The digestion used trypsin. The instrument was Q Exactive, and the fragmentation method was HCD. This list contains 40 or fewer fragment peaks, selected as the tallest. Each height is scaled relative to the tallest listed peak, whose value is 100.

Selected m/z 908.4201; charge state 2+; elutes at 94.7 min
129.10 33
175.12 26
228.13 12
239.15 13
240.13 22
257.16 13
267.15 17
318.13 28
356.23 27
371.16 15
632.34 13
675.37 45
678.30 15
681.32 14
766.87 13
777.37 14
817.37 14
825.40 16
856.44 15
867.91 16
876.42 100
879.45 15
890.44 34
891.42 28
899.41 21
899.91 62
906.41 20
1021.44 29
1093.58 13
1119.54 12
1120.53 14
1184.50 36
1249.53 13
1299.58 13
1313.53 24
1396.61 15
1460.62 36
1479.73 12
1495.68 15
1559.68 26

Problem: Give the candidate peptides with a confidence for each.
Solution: KQVFEYDEVM[Oxidation]NNQR
Conf.: 99%

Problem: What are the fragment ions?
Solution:
m/z 175.12: y1 +R
m/z 678.30: y5
m/z 777.37: y6 +V
m/z 906.41: y7 +E
m/z 1021.44: y8 +D
m/z 1184.50: y9 +Y
m/z 1460.62: y11 +FE
m/z 1559.68: y12 +V
m/z 257.16: b2 +KQ
m/z 356.23: b3 +V
m/z 632.34: b5 +FE
m/z 1396.61: y11-CH4SO
m/z 1495.68: y12-CH4SO
m/z 239.15: b2-H2O
m/z 240.13: b2-NH3
m/z 1120.53: b9-H2O
m/z 876.42: parent-CH4SO++
m/z 899.41: parent-H2O++
m/z 899.91: parent-NH3++
m/z 228.13: int. QV

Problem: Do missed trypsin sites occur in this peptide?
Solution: It contains 1, located after K1.